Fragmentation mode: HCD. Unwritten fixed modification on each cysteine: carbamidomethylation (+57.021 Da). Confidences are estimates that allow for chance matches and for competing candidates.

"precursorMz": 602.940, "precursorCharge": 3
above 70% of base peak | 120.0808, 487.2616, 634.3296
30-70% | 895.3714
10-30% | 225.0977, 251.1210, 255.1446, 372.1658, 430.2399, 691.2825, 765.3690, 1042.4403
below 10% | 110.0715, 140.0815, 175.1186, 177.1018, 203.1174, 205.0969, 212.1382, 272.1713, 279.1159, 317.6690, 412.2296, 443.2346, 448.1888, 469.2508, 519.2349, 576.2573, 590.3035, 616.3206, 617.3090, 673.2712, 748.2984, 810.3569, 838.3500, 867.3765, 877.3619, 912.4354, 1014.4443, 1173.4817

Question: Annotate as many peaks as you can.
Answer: [(175.1186, "y(1)+ +R"), (272.1713, "y(2)+ +P"), (430.2399, "y(4)+ +GT"), (487.2616, "y(5)+ +G"), (634.3296, "y(6)+ +F"), (317.6690, "y(6)++"), (765.3690, "y(7)+ +M"), (912.4354, "y(8)+ +F"), (225.0977, "b(2)+ +SH"), (372.1658, "b(3)+ +F"), (519.2349, "b(4)+ +F"), (576.2573, "b(5)+ +G"), (691.2825, "b(6)+ +D"), (838.3500, "b(7)+ +F"), (895.3714, "b(8)+ +G"), (448.1888, "b(8)++"), (1042.4403, "b(9)+ +F"), (1173.4817, "b(10)+ +M"), (255.1446, "y(2)-NH3+"), (412.2296, "y(4)-H2O+"), (469.2508, "y(5)-H2O+"), (616.3206, "y(6)-H2O+"), (617.3090, "y(6)-NH3+"), (673.2712, "b(6)-H2O+"), (877.3619, "b(8)-H2O+"), (810.3569, "a(7)+"), (867.3765, "a(8)+"), (1014.4443, "a(9)+"), (177.1018, "internal FG-CO"), (205.0969, "internal FG"), (251.1210, "internal FM-CO"), (279.1159, "internal FM"), (110.0715, "imm. H"), (120.0808, "imm. F")]

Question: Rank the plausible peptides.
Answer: SHFFGDFGFMFGGTPR (very high, 99%)

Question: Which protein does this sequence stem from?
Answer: DnaJ homolog subfamily B member 11 (DNAJB11, Q9UBS4), residues 107 to 122.

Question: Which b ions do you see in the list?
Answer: b2, b3, b4, b5, b6, b7, b8, b9 and b10.

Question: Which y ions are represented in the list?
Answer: y1, y2, y4, y5, y6, y7 and y8.